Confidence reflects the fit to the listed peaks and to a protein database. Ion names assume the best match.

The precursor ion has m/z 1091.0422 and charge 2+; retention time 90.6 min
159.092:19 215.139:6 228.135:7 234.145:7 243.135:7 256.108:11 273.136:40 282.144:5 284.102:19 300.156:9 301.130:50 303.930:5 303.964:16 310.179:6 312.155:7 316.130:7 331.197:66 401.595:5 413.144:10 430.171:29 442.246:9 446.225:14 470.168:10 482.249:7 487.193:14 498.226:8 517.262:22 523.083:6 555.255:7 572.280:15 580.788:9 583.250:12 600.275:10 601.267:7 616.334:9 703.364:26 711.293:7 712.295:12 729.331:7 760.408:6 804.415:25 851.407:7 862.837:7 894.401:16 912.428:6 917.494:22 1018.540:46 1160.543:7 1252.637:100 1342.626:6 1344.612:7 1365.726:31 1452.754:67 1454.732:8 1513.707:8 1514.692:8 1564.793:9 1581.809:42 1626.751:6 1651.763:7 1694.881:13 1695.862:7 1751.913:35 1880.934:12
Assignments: y12 at 1252.637, y14 at 1452.754, y3 at 331.197, b2 at 301.130, y10 at 1018.540, y15 at 1581.809, a2 at 273.136, y17 at 1751.913, y13 at 1365.726, b3 at 430.171, y7 at 703.364, y8 at 804.415, y5 at 517.262, y9 at 917.494, b2-NH3 at 284.102, imm. W at 159.092, a5 at 572.280, b4 at 487.193, y4 at 446.225, y16 at 1694.881, y18 at 1880.934, b6-NH3 at 712.295, b5-NH3 at 583.250, b3-NH3 at 413.144, b4-NH3 at 470.168, b5 at 600.275, int EGL at 300.156, y6 at 616.334, y15-NH3 at 1564.793, int LE at 243.135, b6 at 729.331, y2 at 234.145, int WE at 316.130, int TL at 215.139, int EGL-H2O at 282.144
Peptide matches:
- NWEGLESLYATLTSVADPSK (prob. 99%)
PTMs: none | Chemical formula: C97H149N23O34 | Matched intensity: 79% | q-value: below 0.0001 | Organism: Mus musculus | Stretches of unproven order: N1-W2, Y9-A10, S19-K20

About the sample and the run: Organism: Mus musculus. The study examines brain proteome changes in a creatine transporter (Slc6a8) knockout mouse model of creatine transporter deficiency and the effect of intranasal dodecyl creatine ester treatment. Label-free proteomics was done on cortex, hippocampus, cerebellum, brain stem and muscle from wild-type, vehicle-treated knockout and treated knockout mice (8 per group). This run set holds vehicle-treated knockout and wild-type mice. Proteins were subjected to digestion with trypsin. Mass spectrometer: Q Exactive HF. Fragmentation method: HCD.